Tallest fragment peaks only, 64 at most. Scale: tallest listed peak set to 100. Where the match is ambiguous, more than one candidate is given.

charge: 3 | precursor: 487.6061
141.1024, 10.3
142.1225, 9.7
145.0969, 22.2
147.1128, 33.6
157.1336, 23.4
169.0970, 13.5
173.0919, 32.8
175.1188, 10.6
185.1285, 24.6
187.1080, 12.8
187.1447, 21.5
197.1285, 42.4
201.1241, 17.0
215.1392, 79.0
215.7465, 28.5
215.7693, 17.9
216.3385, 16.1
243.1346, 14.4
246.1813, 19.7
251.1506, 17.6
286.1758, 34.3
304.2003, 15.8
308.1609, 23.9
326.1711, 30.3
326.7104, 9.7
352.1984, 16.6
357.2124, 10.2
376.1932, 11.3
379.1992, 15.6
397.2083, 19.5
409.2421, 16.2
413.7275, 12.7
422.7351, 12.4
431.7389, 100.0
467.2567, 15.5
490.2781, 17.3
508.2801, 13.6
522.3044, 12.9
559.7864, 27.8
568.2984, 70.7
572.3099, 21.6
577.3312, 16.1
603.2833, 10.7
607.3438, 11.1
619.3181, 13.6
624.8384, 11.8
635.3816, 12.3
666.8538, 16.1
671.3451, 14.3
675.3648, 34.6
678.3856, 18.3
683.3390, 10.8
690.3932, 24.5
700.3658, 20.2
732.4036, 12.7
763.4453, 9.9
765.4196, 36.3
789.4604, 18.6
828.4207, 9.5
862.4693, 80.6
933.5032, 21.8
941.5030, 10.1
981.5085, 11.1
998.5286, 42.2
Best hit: EITALAPSTMK(cm)IK (70%)
Fragment ions: y1 147.1128, a2 215.1392, b2 243.1346, internal-ITA 286.1758, b3-H2O 326.1711, internal-TALA 357.2124, b4-H2O 397.2083, y7-H2O(2+) 422.7351, y7(2+) 431.7389, y8(2+) 467.2567, internal-PSTMK(cm) 603.2833, y5 678.3856, y6 765.4196, y7 862.4693, y8 933.5032

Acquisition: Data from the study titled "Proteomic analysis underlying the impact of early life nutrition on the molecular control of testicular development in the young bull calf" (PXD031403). Organism: Bos taurus. The peptides come from proteins digested with trypsin. Fragmentation by HCD; spectra measured on Q Exactive.